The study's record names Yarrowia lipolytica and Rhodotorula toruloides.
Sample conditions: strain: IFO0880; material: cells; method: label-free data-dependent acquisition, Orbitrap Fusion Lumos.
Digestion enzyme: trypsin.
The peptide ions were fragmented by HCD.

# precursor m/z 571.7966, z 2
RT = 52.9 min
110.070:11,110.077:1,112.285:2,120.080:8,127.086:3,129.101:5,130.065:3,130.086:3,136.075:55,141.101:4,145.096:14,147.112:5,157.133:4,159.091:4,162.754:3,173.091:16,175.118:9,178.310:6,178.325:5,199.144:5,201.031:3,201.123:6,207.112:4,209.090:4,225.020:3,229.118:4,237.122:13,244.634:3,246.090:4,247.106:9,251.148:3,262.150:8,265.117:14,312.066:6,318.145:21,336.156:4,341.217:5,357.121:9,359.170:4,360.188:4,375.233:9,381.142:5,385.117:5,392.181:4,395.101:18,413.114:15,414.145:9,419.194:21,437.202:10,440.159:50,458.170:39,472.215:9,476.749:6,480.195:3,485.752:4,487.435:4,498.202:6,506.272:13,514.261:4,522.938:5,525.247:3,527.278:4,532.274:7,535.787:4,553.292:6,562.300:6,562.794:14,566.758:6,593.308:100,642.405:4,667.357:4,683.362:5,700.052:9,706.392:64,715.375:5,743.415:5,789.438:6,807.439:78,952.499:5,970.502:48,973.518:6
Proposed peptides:
#1 ATYTISMISR (99%)
Molecular formula: C49H83N13O16S; Observed mass: 1141.579 Da; Order not fixed by the main ion series: A1-T2
Assigned peaks:
| m/z | ion |
|---|---|
| 175.118 | y1 +R |
| 262.150 | y2 +S |
| 375.233 | y3 +I |
| 506.272 | y4 +M |
| 593.308 | y5 +S |
| 706.392 | y6 +I |
| 807.439 | y7 +T |
| 970.502 | y8 +Y |
| 485.752 | y8++ |
| 173.091 | b2 +AT |
| 336.156 | b3 +Y |
| 437.202 | b4 +T |
| 789.438 | y7-H2O |
| 952.499 | y8-H2O |
| 476.749 | y8-H2O++ |
| 527.278 | y9-H2O++ |
| 318.145 | b3-H2O |
| 419.194 | b4-H2O |
| 532.274 | b5-H2O |
| 145.096 | a2 |
| 562.794 | precursor-H2O++ |
| 201.123 | int(IS) |
| 237.122 | int(TY-CO) |
| 247.106 | int(TY-H2O) |
| 265.117 | int(TY) |
| 136.075 | imm(Y) |